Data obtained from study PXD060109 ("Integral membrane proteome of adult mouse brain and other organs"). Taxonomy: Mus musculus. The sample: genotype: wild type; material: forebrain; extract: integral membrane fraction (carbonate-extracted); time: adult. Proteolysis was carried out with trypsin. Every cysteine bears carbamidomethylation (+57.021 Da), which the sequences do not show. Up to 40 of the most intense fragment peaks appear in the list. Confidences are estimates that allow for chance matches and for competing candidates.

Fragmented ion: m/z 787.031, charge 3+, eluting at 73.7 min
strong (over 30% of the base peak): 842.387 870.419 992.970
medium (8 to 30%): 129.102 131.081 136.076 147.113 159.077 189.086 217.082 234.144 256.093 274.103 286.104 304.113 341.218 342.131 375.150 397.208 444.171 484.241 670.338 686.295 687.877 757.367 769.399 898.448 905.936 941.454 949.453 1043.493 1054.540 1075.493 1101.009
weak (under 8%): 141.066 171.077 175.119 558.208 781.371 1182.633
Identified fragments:
147.11 y1 +K
234.14 y2 +S
397.21 y3 +Y
484.24 y4 +S
670.34 y6 +SV
842.39 y8 +GD
941.45 y9 +V
1054.54 y10 +L
1182.63 y11 +K
757.37 y14++ +DSE
870.42 y16++ +PE
905.94 y17++ +A
949.45 y18++ +S
992.97 y19++ +S
1043.49 y20++ +T
1101.01 y21++ +D
159.08 b2 +AS
274.10 b3 +D
375.15 b4 +T
129.10 y1-H2O
141.07 b2-H2O
256.09 b3-H2O
444.17 b5-H2O
131.08 a2
171.08 int TS-H2O
189.09 int TS
217.08 int DT
286.10 int SDT-H2O
304.11 int SDT
342.13 int PED
686.30 int PEDSEK
136.08 imm Y
What it could be:
  ASDTSSAPEDSEKLVGDSVSYSK | 0.99
Elemental formula: C97H155N25O43; Calculated monoisotopic mass: 2358.0711 Da; Explained intensity: 90%; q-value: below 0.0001; Order not fixed by the main ion series: A1-S2, P8-E9, D10-E12, G16-D17, S18-V19